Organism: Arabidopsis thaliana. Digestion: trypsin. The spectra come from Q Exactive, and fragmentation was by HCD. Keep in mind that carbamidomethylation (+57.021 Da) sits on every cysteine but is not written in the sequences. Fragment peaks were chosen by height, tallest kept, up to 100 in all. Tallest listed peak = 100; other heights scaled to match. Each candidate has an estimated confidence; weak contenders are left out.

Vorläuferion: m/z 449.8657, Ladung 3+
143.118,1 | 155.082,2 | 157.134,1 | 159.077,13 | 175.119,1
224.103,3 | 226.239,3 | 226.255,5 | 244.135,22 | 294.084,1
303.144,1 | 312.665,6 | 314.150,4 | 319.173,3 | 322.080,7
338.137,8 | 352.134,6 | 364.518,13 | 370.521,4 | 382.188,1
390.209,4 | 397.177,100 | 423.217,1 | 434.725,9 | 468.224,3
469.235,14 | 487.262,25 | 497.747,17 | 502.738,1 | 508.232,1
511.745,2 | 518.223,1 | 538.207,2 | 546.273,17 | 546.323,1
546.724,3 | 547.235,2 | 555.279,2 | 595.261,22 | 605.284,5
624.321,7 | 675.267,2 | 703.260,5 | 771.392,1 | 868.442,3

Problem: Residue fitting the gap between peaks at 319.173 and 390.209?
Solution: A gap of 71.036 fits alanine (A), residue mass 71.037.

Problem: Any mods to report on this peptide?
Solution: Yes. Reportable: phosphorylation on S5.

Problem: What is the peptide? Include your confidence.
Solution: SAPGS[Phospho]PFHPAGSR
Confidence: 99%
Could also be: none found

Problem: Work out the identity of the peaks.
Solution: int(PG) = 155.082, b2 = 159.077, y1 = 175.119, y5^2+ = 244.135, y6^2+ = 312.665, y3 = 319.173, int(PGS[Phospho]) = 322.080, int(PFH) = 382.188, y4 = 390.209, y11^3+ = 397.177, y8^2+ = 434.725, y9-H3PO4^2+ = 469.235, y5 = 487.262, y10-H3PO4^2+ = 497.747, y9^2+ = 518.223, y11-H3PO4^2+ = 546.273, y11^2+ = 595.261, y6 = 624.321, int(PGS[Phospho]PFH) = 703.260, y7 = 771.392, y8 = 868.442